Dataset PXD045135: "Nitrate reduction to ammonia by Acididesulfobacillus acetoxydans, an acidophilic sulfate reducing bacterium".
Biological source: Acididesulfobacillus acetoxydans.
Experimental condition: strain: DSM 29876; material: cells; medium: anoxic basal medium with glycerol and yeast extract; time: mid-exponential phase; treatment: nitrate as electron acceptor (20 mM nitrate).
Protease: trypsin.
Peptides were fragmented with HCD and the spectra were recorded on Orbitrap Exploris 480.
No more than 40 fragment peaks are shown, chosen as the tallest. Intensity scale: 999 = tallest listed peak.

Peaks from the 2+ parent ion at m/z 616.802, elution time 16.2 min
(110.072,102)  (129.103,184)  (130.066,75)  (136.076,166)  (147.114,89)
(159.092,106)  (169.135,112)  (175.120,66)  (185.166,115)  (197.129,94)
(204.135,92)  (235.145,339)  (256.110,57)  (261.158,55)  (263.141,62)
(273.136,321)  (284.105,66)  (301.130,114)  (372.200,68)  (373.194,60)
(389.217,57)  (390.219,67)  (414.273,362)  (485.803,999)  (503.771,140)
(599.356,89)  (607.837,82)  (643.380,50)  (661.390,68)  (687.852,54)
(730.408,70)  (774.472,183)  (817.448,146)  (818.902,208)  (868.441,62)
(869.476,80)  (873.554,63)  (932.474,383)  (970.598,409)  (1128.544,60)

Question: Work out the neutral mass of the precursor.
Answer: The value is 1231.589 Da, the product of (m/z − 1.00728) and 2.

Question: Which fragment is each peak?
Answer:
y1-H2O+ 129.103
y1+ 147.114
immonium W 159.092
y2+ 204.135
a2+ 273.136
b2-NH3+ 284.105
b2+ 301.130
y4+ 414.273
y6+ 643.380
y7+ 730.408
y8+ 817.448
y9+ 932.474

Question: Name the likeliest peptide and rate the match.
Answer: NWDSSTQPLGK, 99%

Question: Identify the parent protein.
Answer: Penicillin binding protein transpeptidase domain (DEACI_2550, A0A8S0X5R9), residues 340 to 350.